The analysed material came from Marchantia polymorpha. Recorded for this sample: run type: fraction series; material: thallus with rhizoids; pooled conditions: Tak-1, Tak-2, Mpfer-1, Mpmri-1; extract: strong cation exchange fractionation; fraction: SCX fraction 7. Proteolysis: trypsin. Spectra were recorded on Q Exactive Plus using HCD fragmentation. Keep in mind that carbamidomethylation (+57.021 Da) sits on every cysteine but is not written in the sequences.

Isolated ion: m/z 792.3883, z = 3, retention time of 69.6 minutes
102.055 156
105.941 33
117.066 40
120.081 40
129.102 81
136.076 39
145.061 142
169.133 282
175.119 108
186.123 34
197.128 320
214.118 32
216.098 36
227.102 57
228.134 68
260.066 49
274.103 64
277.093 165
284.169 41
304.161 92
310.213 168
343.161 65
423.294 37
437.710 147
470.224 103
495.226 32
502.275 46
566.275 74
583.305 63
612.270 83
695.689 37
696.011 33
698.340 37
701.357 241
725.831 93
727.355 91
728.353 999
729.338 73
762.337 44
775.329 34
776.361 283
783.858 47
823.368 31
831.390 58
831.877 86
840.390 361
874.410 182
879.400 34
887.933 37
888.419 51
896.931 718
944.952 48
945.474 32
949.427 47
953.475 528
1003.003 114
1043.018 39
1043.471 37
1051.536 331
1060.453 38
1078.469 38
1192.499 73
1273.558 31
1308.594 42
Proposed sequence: SGEPVILQTNIYAN(+0.98)GNGGREER - high, 99%
Mods: deamidation on N14
Chemical formula: C99H159N31O37
Monoisotopic mass: 2374.1513 Da
Matched intensity: 68%
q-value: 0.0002
Observed mass: 2374.143 Da
Labelled peaks: 102.055: imm. E | 117.066: a2 | 136.076: imm. Y | 145.061: b2 | 169.133: PV-CO internal | 175.119: y1 | 197.128: PV internal | 216.098: TN internal | 227.102: EP internal | 228.134: NI internal | 274.103: b3 | 304.161: y2 | 310.213: PVI internal | 423.294: PVIL internal | 437.710: y8²⁺ | 470.224: b5 | 495.226: y9²⁺ | 583.305: b6 | 612.270: y11²⁺ | 701.357: y19³⁺ | 725.831: y13²⁺ | 776.361: y14²⁺ | 831.390: y15-H2O²⁺ | 831.877: y15-NH3²⁺ | 840.390: y15²⁺ | 874.410: y8 | 887.933: y16-H2O²⁺ | 888.419: y16-NH3²⁺ | 896.931: y16²⁺ | 944.952: y17-NH3²⁺ | 953.475: y17²⁺ | 1003.003: y18²⁺ | 1043.018: y19-NH3²⁺ | 1051.536: y19²⁺